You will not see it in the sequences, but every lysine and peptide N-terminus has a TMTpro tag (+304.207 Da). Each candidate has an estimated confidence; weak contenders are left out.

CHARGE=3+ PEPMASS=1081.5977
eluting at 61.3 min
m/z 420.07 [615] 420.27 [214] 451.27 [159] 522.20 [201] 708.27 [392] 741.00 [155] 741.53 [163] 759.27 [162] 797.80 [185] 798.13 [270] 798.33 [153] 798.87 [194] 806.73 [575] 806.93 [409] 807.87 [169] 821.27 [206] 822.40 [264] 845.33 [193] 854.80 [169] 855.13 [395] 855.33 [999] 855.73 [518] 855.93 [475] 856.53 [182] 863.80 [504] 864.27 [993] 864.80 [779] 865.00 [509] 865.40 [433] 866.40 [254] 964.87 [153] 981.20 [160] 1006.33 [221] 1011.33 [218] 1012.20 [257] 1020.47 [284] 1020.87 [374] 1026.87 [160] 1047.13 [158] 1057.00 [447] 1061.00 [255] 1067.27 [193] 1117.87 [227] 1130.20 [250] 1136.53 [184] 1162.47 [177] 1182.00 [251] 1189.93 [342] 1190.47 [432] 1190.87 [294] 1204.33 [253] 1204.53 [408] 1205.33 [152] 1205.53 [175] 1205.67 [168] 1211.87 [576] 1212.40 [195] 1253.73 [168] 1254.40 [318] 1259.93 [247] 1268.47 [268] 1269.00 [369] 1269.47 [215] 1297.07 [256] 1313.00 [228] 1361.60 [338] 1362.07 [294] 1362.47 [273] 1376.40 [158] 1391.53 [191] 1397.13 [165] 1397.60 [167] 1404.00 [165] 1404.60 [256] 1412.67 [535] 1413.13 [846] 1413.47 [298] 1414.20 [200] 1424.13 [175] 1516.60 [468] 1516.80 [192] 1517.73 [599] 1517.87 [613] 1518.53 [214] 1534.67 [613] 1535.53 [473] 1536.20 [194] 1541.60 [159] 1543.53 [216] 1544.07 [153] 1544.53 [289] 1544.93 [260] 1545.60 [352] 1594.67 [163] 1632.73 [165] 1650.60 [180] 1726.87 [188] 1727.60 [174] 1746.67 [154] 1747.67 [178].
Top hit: NGFIQSLKDDPSQST[Dehydrated]NVLGEAK - toss-up / NGFIQSLKDDPSQS[Dehydrated]TNVLGEAK - long shot / NGFIQSLKDDPS[Dehydrated]QSTNVLGEAK - long shot
Protein: Immunoglobulin G-binding protein A (spa, P38507)
Taxon: Staphylococcus aureus
Observed mass: 3241.771 Da
Peaks accounted for for the leading candidate:
ion	m/z
b5+	864.27
y21++	1413.13
b17++	1211.87
b9++	806.73
b10++	863.80
y12+	1516.60
y17++	1190.47
y9+	1204.53
y4+	708.27
b20++	1361.60
y18++	1254.40
b13++	1020.47
b18++	1268.47
b19++	1297.07
y5+	821.27
y2+	522.20
b10+	1726.87
y14+ iso1	1747.67
b16++	1162.47
b21++	1397.13
y1+	451.27
y14+	1746.67
y9+ iso1	1205.33

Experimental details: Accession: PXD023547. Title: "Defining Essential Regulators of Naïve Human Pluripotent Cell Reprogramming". The sample originates from Homo sapiens. Recorded for this sample: material: pluripotent stem cell chromatin; extract: anti-PCGF3+5 chromatin immunoprecipitation (RIME). The proteins had been digested by trypsin. Instrument and fragmentation method: Orbitrap Fusion Lumos, CID. Fragments were measured at unit resolution, so match them within 0.5 m/z.